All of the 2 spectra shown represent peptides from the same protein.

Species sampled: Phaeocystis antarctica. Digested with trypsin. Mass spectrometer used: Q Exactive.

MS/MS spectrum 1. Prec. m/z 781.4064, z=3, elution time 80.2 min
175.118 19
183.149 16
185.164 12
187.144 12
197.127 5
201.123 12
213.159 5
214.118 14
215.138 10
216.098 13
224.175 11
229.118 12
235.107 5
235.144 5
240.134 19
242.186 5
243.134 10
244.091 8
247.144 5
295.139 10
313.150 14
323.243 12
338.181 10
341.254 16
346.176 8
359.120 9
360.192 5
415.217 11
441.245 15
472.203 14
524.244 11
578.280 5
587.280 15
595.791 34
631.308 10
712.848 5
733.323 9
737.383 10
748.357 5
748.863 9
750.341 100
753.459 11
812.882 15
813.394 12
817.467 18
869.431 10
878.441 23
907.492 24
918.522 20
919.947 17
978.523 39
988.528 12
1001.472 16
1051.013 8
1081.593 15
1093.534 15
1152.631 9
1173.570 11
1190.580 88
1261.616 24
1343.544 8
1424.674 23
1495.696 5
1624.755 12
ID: KLVYTIEAYAPSQKPEGERY
ID confidence: very strong, 99%
Identified fragments:
175.118 19 unassigned
183.149 16 unassigned
185.164 12 LV-CO internal
187.144 12 TI-CO internal
197.127 5 TI-H2O internal
201.123 12 unassigned
213.159 5 LV internal
214.118 14 unassigned
215.138 10 TI internal
216.098 13 SQ internal
224.175 11 b2-H2O
229.118 12 unassigned
235.107 5 AY internal
235.144 5 unassigned
240.134 19 unassigned
242.186 5 b2
243.134 10 IE internal
244.091 8 unassigned
247.144 5 unassigned
295.139 10 PSQ-H2O internal
313.150 14 PSQ internal
323.243 12 b3-H2O
338.181 10 y2
341.254 16 b3
346.176 8 unassigned
359.120 9 unassigned
360.192 5 unassigned
415.217 11 TIEA internal
441.245 15 PSQK internal
472.203 14 unassigned
524.244 11 y4
578.280 5 unassigned
587.280 15 y10-NH3^2+
595.791 34 y10^2+
631.308 10 y11^2+
712.848 5 y12^2+
733.323 9 y6-NH3
737.383 10 unassigned
748.357 5 y13^2+
748.863 9 y13^2+ M+1
750.341 100 y6
753.459 11 unassigned
812.882 15 y14^2+
813.394 12 unassigned
817.467 18 unassigned
869.431 10 y15^2+
878.441 23 y7
907.492 24 unassigned
918.522 20 b8
919.947 17 y16^2+
978.523 39 unassigned
988.528 12 unassigned
1001.472 16 y17^2+
1051.013 8 y18^2+
1081.593 15 b9
1093.534 15 y9
1152.631 9 b10
1173.570 11 unassigned
1190.580 88 y10
1261.616 24 y11
1343.544 8 unassigned
1424.674 23 y12
1495.696 5 y13
1624.755 12 y14

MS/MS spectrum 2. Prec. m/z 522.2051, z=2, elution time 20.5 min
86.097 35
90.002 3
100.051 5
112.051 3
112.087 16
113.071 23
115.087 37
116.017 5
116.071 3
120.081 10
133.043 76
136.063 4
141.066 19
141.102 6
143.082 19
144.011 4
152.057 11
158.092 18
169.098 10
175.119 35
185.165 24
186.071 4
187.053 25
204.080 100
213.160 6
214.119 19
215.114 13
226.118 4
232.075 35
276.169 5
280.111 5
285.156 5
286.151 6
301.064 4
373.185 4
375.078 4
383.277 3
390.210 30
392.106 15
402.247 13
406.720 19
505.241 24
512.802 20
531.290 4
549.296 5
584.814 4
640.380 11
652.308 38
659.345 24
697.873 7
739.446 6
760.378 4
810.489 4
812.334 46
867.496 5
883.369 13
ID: C[Carbamidomethyl]AC[Carbamidomethyl]FDNTR
ID confidence: very strong, 99%
Identified fragments:
86.097 35 unassigned
90.002 3 unassigned
100.051 5 unassigned
112.051 3 unassigned
112.087 16 Imm-R-NH3
113.071 23 unassigned
115.087 37 unassigned
116.017 5 unassigned
116.071 3 unassigned
120.081 10 Imm-F
133.043 76 a1
136.063 4 unassigned
141.066 19 unassigned
141.102 6 unassigned
143.082 19 unassigned
144.011 4 unassigned
152.057 11 unassigned
158.092 18 y1-NH3
169.098 10 unassigned
175.119 35 y1
185.165 24 unassigned
186.071 4 unassigned
187.053 25 unassigned
204.080 100 a2
213.160 6 unassigned
214.119 19 unassigned
215.114 13 unassigned
226.118 4 unassigned
232.075 35 b2
276.169 5 y2
280.111 5 unassigned
285.156 5 unassigned
286.151 6 unassigned
301.064 4 unassigned
373.185 4 y3-NH3
375.078 4 unassigned
383.277 3 unassigned
390.210 30 y3
392.106 15 b3
402.247 13 unassigned
406.720 19 unassigned
505.241 24 y4
512.802 20 unassigned
531.290 4 unassigned
549.296 5 unassigned
584.814 4 unassigned
640.380 11 unassigned
652.308 38 y5
659.345 24 unassigned
697.873 7 unassigned
739.446 6 unassigned
760.378 4 unassigned
810.489 4 unassigned
812.334 46 y6
867.496 5 unassigned
883.369 13 y7

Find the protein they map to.
Multifunctional fusion protein (rbcS, G9FID9).

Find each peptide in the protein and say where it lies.
CACFDNTR (82-89), KLVYTIEAYAPSQKPEGERY (120-139).

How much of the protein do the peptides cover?
Coverage by residue: 28 of 139 (20%).